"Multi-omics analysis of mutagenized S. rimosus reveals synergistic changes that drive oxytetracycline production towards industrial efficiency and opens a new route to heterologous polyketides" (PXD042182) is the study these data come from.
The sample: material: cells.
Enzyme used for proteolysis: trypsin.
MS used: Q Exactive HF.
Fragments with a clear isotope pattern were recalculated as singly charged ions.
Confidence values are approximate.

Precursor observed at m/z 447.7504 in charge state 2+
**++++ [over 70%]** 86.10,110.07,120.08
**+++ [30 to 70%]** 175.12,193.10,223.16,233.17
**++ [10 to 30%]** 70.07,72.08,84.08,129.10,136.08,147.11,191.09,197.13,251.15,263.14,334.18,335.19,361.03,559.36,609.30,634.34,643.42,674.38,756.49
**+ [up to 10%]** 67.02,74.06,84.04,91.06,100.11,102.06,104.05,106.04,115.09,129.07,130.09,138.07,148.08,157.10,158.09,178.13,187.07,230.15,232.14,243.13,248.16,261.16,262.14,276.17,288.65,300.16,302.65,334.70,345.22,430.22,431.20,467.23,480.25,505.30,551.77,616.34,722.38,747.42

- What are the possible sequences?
  FLEGISTK
Certainty: 99%

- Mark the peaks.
  86.10  imm L/I
120.08  imm F
233.17  a2
634.34  y6
129.10  y1-H2O
147.11  y1
335.19  y3
84.08  imm K-NH3
505.30  y5
261.16  b2
300.16  int LEG
102.06  imm E
130.09  y1-NH3
84.04  imm E-H2O
248.16  y2
616.34  y6-H2O
230.15  y2-H2O
74.06  imm T

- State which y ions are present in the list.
  y1, y2, y3, y5 and y6.